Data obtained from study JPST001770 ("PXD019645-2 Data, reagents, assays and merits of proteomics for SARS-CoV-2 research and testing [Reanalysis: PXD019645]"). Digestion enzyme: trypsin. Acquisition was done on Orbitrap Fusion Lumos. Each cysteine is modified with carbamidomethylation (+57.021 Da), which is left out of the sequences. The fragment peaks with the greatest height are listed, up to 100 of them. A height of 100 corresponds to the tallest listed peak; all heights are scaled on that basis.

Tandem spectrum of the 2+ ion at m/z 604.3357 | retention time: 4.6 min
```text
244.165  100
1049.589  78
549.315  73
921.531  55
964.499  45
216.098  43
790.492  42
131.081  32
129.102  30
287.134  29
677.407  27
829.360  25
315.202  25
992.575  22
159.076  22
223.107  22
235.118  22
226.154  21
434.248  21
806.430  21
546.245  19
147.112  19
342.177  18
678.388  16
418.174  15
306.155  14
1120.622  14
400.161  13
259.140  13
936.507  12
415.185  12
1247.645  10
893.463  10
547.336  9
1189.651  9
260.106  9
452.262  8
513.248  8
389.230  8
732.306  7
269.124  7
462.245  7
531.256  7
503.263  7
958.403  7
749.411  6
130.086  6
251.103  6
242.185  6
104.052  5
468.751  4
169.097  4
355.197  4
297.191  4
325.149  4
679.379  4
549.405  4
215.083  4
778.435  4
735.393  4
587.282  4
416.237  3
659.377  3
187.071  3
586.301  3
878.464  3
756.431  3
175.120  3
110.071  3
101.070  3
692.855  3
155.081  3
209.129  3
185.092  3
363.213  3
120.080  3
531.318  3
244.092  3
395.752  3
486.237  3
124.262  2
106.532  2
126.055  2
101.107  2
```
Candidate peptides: {"SAGAMLKPHAPK": 0.99}
Theoretical neutral mass: 1206.6543 Da
Precursor error: +2.1 ppm
Share of listed intensity explained: 75%
Stretches of unproven order: none
Peak labels: 147.112: y1; 244.165: y2; 315.202: y3; 452.262: y4; 549.315: y5; 677.407: y6; 790.492: y7; 395.752: y7²⁺; 921.531: y8; 992.575: y9; 1049.589: y10; 1120.622: y11; 159.076: b2; 216.098: b3; 287.134: b4; 418.174: b5; 531.256: b6; 893.463: b9; 964.499: b10; 129.102: y1-H2O; 130.086: y1-NH3; 226.154: y2-H2O; 297.191: y3-H2O; 434.248: y4-H2O; 269.124: b4-H2O; 400.161: b5-H2O; 513.248: b6-H2O; 131.081: a2; 259.140: a4; 503.263: a6; 936.507: a10; 169.097: int AP; 235.118: int PH; 242.185: int LK; 260.106: int GAM; 306.155: int PHA; 363.213: int KPH; 101.107: immonium K; 104.052: immonium M; 110.071: immonium H